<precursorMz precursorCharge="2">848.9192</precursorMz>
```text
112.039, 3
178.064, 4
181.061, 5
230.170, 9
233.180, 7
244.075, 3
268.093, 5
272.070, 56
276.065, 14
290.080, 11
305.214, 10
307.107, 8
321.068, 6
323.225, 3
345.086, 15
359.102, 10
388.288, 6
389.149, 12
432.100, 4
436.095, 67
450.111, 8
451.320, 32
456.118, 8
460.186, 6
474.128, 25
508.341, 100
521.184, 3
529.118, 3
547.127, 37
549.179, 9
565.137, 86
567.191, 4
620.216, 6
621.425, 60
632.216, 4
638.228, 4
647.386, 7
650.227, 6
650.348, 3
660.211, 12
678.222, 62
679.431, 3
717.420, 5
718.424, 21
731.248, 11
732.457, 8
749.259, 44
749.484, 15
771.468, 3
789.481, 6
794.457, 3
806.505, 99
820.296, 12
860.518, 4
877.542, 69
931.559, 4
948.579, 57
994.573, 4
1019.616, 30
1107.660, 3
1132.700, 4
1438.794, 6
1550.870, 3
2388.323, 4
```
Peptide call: [Acetyl]-SC[Carbamidomethyl]C[Carbamidomethyl]DLAAAGQLGK[TMTpro]
Probability correct: 99%
Mods: acetylation on the N-terminus, carbamidomethylation on C2, carbamidomethylation on C3 and a TMTpro tag on K13
Theoretical neutral mass: 1695.8245 Da
Error: -0.4 ppm
Backbone bonds with an ion: 11 of 12
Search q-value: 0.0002
Organism: Rattus norvegicus
Observed mass: 1695.824 Da
Ion assignments:
272.070	b2-H2O
276.065	int. C[Carbamidomethyl]D
290.080	b2
305.214	whole tag
321.068	int. C[Carbamidomethyl]C[Carbamidomethyl]
389.149	int. C[Carbamidomethyl]DL
432.100	b3-H2O
436.095	int. C[Carbamidomethyl]C[Carbamidomethyl]D
450.111	b3
451.320	y1
460.186	int. C[Carbamidomethyl]DLA
508.341	y2
547.127	b4-H2O
549.179	int. C[Carbamidomethyl]C[Carbamidomethyl]DL
565.137	b4
621.425	y3
650.227	a5
660.211	b5-H2O
678.222	b5
731.248	b6-H2O
732.457	y4-NH3
749.259	b6
749.484	y4
789.481	y5-NH3
806.505	y5
820.296	b7
860.518	y6-NH3
877.542	y6
931.559	y7-NH3
948.579	y7
1019.616	y8
1132.700	y9

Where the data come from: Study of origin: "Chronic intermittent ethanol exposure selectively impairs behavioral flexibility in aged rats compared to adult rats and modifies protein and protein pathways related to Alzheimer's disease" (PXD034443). Sample: Rattus norvegicus. The proteins were cleaved with trypsin. The mass spectrometer used for acquisition was Q Exactive HF.